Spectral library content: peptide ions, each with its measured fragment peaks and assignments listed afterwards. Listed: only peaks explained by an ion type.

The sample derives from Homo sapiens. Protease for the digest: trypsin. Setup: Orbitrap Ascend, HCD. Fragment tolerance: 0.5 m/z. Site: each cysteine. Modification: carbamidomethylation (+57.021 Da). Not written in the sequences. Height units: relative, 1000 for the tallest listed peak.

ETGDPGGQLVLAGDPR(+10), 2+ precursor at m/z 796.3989
185.06	168 = y1
264.24	57 = y2-H2O
282.11	1000 = y2
454.23	102 = y4
507.23	60 = y5-H2O
525.26	196 = y5
529.34	100 = a6
596.29	119 = b7-H2O
638.46	144 = y6
737.58	113 = y7
837.37	103 = b9-H2O
850.63	60 = y8
1092.58	87 = y11
1138.47	69 = b12
1189.61	166 = y12
How sure: secure

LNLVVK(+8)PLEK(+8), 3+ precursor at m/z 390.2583
137.11	537 = y1-H2O
155.13	233 = y1
200.06	414 = a2
211.05	231 = y5^3 or b2-NH3
228.08	291 = b2
247.86	106 = y4^2
266.12	126 = y2-H2O
284.16	157 = y2
315.97	52 = y5^2
365.23	154 = y6^2
397.30	94 = y3
414.70	130 = y7^2
471.28	58 = y8^2
476.31	161 = y4-H2O
494.30	1000 = y4
495.32	56 = y4 13C
630.51	194 = y5
729.59	383 = y6
828.62	217 = y7
How sure: secure

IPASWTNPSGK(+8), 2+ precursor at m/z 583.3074
159.00	59 = immonium W
183.16	100 = a2
193.11	158 = b2-H2O
211.11	167 = b2
282.16	84 = b3
299.20	85 = y3
306.11	76 = y6^2
369.20	66 = b4
396.19	368 = y4
510.24	116 = y5
517.75	232 = y10-H2O^2
526.78	1000 = y10^2
574.27	76 = prec-H2O^2
611.35	297 = y6
797.50	291 = y7
867.43	83 = b8
884.44	764 = y8
955.54	699 = y9
1052.54	291 = y10
How sure: secure

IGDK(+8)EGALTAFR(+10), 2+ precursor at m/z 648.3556
143.07	197 = a2
185.08	268 = y1
286.08	115 = b3
504.18	206 = y4
533.25	159 = b5-H2O
551.35	241 = b5
591.82	445 = y11^2
599.45	134 = y5-H2O
617.45	152 = y5
639.30	335 = prec-H2O^2
688.60	162 = y6
745.52	1000 = y7
874.56	616 = y8
How sure: secure

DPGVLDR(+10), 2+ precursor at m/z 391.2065
167.06	124 = y1-H2O
185.11	778 = y1 or a2
252.13	63 = b3-H2O
270.09	154 = b3
282.16	101 = y2-H2O
300.07	96 = y2
333.71	182 = y6^2
341.15	109 = a4
395.21	222 = y3-H2O
413.20	405 = y3
512.39	213 = y4
551.36	46 = y5-H2O
569.36	1000 = y5
579.34	75 = b6-H2O
666.46	70 = y6
How sure: secure

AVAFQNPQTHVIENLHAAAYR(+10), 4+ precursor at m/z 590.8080
171.05	284 = b2
185.10	161 = y1
242.10	491 = b3
349.70	271 = y6^2
389.20	193 = b4
490.30	232 = y4
561.31	475 = y5
562.37	118 = y5 13C
577.42	708 = y15^3
584.52	167 = y10^2
698.40	360 = y6
702.45	239 = y12^2
707.17	185 = y18^3
730.78	391 = y19^3
752.96	338 = y13^2
865.61	1000 = y15^2
922.59	315 = y16^2
925.56	158 = y8
1054.51	191 = y9
1167.65	323 = y10
1266.70	163 = y11
How sure: secure